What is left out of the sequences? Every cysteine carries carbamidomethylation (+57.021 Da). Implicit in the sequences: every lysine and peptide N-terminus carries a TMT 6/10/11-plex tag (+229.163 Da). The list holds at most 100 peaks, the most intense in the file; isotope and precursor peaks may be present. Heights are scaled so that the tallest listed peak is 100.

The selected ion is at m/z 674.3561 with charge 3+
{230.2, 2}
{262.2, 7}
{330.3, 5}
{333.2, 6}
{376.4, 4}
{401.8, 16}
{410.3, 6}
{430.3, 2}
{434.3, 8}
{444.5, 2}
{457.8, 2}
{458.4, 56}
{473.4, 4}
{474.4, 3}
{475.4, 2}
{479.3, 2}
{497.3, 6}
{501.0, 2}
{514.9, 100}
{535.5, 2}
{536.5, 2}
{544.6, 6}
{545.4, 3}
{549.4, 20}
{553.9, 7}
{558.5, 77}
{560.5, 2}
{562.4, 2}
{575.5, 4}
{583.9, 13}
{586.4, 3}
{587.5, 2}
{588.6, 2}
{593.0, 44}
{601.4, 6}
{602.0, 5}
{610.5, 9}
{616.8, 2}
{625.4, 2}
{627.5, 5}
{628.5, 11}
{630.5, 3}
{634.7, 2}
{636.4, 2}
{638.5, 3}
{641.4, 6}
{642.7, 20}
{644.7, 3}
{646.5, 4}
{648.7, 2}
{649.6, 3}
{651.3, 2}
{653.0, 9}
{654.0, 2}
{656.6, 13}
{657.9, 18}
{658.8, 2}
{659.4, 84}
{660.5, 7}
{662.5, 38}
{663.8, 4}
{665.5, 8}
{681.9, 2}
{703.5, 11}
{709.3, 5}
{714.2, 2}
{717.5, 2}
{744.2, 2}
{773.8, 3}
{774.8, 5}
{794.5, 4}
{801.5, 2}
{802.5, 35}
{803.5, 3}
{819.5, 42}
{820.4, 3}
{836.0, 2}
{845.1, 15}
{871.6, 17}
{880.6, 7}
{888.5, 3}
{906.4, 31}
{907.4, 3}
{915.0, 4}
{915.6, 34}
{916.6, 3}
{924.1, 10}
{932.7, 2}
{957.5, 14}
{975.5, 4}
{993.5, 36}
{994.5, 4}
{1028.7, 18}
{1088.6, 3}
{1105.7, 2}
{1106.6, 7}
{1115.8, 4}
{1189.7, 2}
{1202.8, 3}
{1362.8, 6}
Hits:
1) ESSGLVLLSSCPQTASR (99%)
Elemental formula: C81[13C]4H146N23[15N]O30S
Calculated mass: 2020.0462 Da
Error: +0.1 ppm
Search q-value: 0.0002
Order not fixed by the main ion series: E1-L5
Assignments:
262.2 y2
333.2 y3
434.3 y4
562.4 y5
659.4 y6
330.3 y6^2+
819.5 y7
906.4 y8
993.5 y9
497.3 y9^2+
1106.6 y10
553.9 y10^2+
610.5 y11^2+
703.5 b5
802.5 b6
915.6 b7
458.4 b7^2+
1028.7 b8
514.9 b8^2+
1115.8 b9
558.5 b9^2+
1202.8 b10
1362.8 b11
794.5 b13^2+
845.1 b14^2+
880.6 b15^2+
924.1 b16^2+
641.4 y6-H2O
801.5 y7-H2O
888.5 y8-H2O
975.5 y9-H2O
1088.6 y10-H2O
549.4 b9-H2O^2+
593.0 b10-H2O^2+
871.6 b15-H2O^2+
660.5 y6 M+1
803.5 b6 M+1
820.4 y7 M+1
907.4 y8 M+1
916.6 b7 M+1
994.5 y9 M+1

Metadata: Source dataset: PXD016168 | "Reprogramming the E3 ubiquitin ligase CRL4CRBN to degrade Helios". The analysed material came from Homo sapiens. Sample conditions: run type: fraction series; strain: Jurkat; material: cells; health: T-cell acute lymphoblastic leukemia cell line; time: 4 hours; tmt channels: vehicle (DMSO) x3, ALV1 1 µM, ALV2 1 µM; fraction: 15. Digestion: trypsin. How were the spectra acquired? On Orbitrap Fusion Lumos, using CID. Fragment m/z values are accurate only to about 0.5.